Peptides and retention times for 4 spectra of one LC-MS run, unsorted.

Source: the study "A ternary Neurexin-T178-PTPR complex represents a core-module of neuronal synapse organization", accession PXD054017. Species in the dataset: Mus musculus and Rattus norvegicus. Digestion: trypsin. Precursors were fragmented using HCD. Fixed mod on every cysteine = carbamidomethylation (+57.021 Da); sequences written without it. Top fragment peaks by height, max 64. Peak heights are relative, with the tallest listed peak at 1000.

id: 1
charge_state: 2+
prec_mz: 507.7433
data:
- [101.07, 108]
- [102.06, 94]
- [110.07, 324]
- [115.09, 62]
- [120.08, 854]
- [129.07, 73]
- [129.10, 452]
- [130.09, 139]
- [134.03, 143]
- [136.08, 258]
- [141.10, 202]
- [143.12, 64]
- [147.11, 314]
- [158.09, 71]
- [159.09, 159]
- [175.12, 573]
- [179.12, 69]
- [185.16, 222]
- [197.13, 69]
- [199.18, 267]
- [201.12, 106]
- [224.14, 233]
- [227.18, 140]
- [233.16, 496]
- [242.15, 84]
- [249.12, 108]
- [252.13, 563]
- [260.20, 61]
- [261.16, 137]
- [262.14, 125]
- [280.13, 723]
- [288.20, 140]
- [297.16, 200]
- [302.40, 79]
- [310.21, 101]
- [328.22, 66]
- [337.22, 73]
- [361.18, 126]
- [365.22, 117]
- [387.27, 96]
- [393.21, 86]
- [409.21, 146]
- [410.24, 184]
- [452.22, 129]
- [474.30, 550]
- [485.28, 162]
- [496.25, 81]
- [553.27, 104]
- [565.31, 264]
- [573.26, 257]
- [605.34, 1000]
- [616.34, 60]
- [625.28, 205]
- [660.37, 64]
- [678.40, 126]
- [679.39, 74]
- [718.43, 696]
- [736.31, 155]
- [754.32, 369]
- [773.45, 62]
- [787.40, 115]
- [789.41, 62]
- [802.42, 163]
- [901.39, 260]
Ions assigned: [(120.08, "imm F"), (233.16, "a2"), (129.10, "y1-H2O"), (754.32, "y6"), (147.11, "y1"), (901.39, "y7"), (625.28, "y5"), (736.31, "y6-H2O"), (409.21, "y3"), (130.09, "y1-NH3"), (261.16, "b2"), (262.14, "y2"), (102.06, "imm E")]
Candidate peptides:
* LFESEFDK (high)
RT: 71.1 min

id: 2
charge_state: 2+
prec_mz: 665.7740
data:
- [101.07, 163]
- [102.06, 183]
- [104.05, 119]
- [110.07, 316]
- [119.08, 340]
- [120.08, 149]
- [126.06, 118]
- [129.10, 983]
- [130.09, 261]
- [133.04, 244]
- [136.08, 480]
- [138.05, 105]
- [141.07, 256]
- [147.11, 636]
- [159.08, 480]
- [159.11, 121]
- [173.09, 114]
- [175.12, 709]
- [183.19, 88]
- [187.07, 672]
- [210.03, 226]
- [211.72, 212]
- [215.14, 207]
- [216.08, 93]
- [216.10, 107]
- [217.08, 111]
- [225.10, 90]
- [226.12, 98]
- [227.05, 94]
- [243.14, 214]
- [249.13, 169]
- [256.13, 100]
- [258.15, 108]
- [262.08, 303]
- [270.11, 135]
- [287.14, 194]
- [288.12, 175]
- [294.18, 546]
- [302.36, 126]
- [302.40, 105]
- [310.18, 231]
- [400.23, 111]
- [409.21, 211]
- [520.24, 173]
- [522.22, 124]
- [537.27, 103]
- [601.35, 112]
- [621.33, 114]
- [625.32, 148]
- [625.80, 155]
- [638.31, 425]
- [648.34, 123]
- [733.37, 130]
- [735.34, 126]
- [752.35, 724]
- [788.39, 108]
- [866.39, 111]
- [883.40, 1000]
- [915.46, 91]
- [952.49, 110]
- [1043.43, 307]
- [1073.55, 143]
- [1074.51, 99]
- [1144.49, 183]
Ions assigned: [(883.40, "y7"), (129.10, "y1-H2O"), (752.35, "y6"), (187.07, "b2"), (147.11, "y1"), (294.18, "y2"), (159.08, "a2"), (638.31, "y5"), (1043.43, "y8"), (262.08, "int TC"), (130.09, "y1-NH3"), (133.04, "imm C(cam)"), (409.21, "y3"), (102.06, "imm E"), (1144.49, "y9"), (288.12, "b3"), (520.24, "y4-NH3"), (101.07, "imm Q"), (120.08, "imm F"), (270.11, "b3-H2O"), (735.34, "y6-NH3"), (522.22, "y8++"), (104.05, "imm M"), (866.39, "y7-NH3"), (216.10, "int NT"), (537.27, "y4")]
Candidate peptides:
* GETCMNTQDFK (high)
RT: 45.6 min

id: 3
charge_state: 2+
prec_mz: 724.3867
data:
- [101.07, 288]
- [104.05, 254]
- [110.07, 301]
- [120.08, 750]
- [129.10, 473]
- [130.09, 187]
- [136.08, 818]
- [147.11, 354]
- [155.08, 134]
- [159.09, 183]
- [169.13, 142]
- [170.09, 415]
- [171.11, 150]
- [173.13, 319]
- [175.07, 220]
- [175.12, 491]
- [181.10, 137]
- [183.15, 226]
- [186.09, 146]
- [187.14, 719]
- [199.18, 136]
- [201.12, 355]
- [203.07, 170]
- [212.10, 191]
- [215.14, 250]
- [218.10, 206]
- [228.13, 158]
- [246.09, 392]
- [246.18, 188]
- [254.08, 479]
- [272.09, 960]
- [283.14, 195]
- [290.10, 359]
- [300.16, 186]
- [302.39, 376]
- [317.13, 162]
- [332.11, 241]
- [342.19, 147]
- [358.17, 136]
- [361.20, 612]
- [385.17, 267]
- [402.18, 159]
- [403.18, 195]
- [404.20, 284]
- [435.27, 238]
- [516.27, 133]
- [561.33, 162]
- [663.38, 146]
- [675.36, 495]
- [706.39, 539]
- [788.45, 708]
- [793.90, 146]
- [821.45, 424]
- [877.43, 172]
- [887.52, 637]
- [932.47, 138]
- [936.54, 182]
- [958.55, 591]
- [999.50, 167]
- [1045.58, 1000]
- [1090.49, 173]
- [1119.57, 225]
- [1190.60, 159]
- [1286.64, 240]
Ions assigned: [(1045.58, "y10"), (272.09, "b3-H2O"), (788.45, "y7"), (887.52, "y8"), (361.20, "y3"), (958.55, "y9"), (675.36, "y6"), (129.10, "y1-H2O"), (290.10, "b3"), (147.11, "y1"), (385.17, "b4-H2O"), (175.07, "a2"), (403.18, "b4"), (246.18, "y2"), (130.09, "y1-NH3"), (203.07, "b2"), (561.33, "y5")]
Candidate peptides:
* DSSLSAVLNSIDVK (high)
RT: 122.7 min

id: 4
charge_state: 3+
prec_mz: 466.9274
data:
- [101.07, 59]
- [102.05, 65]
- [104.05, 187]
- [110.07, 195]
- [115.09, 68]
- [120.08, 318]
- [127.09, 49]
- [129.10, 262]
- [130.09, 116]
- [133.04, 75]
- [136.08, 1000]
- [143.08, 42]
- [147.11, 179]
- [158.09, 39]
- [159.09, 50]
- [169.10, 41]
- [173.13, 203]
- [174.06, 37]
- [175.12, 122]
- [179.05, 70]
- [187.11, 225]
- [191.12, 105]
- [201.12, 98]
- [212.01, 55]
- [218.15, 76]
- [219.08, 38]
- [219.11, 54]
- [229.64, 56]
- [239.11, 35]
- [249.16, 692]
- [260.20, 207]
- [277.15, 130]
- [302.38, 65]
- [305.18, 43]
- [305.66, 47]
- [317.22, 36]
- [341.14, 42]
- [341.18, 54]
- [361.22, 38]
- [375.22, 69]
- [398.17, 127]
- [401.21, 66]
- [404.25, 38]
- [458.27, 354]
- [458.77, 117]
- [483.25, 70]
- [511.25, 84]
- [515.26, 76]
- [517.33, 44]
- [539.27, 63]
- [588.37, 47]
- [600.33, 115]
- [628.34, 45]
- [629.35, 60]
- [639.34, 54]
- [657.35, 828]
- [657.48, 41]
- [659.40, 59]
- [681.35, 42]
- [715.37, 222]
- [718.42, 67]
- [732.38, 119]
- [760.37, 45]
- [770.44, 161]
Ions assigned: [(458.27, "y4"), (120.08, "imm F"), (110.07, "imm H"), (175.12, "y1"), (133.04, "imm C(cam)"), (718.42, "y6"), (539.27, "b4"), (229.64, "y4++"), (341.18, "b6++"), (305.66, "b5++"), (681.35, "b6"), (158.09, "y1-NH3"), (361.22, "y3")]
Candidate peptides:
* KLCHAAFLPSVR (high)
Likely also present: QFAALVASK (2+), giving y1 147.11, y3 305.18, y4 404.25, y5 517.33, y6 588.37, y7 659.40
RT: 59.9 min